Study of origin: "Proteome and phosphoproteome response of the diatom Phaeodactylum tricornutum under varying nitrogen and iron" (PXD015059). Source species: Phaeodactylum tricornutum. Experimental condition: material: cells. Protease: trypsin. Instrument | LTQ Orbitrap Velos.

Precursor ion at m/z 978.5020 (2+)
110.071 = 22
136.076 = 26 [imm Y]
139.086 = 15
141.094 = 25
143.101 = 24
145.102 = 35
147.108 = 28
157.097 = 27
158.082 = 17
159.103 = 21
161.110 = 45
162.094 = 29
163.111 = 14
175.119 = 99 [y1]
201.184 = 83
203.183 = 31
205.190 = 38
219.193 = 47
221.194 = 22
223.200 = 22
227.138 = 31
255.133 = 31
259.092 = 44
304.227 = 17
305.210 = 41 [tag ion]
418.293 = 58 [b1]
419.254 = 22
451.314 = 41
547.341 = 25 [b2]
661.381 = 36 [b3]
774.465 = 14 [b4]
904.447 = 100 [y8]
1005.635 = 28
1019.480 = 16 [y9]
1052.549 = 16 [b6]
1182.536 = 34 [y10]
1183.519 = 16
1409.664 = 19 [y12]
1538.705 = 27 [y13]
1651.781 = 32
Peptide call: [iTRAQ8plex]-IENIYDATNNISER (99%)
Molecular formula: C76[13C]7H134N23[15N]O30
Theoretical neutral mass: 1954.9903 Da
Explained intensity: 39%
Cleavages seen: 7 of 13
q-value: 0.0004
From protein: DNA-directed RNA polymerase subunit alpha (rpoA, A0T0K0)
Observed mass: 1954.989 Da